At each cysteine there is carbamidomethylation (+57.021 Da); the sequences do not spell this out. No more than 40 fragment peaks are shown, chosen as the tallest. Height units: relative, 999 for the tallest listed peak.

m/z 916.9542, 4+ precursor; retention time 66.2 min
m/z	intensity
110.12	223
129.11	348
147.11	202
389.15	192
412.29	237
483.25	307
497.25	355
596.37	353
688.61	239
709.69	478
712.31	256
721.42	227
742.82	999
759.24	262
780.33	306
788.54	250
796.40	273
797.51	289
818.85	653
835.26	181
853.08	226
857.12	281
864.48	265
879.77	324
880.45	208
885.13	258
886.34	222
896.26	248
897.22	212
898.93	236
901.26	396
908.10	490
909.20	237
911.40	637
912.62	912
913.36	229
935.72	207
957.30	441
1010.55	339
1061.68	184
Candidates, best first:
- RRPGM(ox)YTDTTRPNHLGQEVIDNSVDEALAGHAK | good, 90%
Molecular formula: C153H246N50O53S; Error: +1.8 ppm; Explained intensity: 60%; Bond coverage: 14 of 32; Neutral mass: 3663.788 Da; Residues whose order the peaks leave open: R1-Y6, T7-D8, T9-G16, Q17-E18, N22-S23, E26-A27, G30-A32
Assigned peaks:
110.12	imm(H)
129.11	a1 or y1-18
147.11	y1
389.15	b6(2+)
412.29	y4
483.25	y5
497.25	b8(2+)
596.37	y6
709.69	b18(3+)
742.82	b19(3+)
780.33	b20(3+)
796.40	y8
818.85	b21(3+)
898.93	y17(2+)
911.40	y9
912.62	precursor-18(4+)
935.72	b16(2+)
957.30	b25(3+)
1010.55	y10
1061.68	b28(3+)

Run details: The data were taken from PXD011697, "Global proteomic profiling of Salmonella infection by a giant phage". Sample source (organism): Salmonella phage SPN3US. The digestion used trypsin. For these measurements the instrument was Orbitrap Fusion Lumos. Fragments were measured at unit resolution, so match them within 0.5 m/z.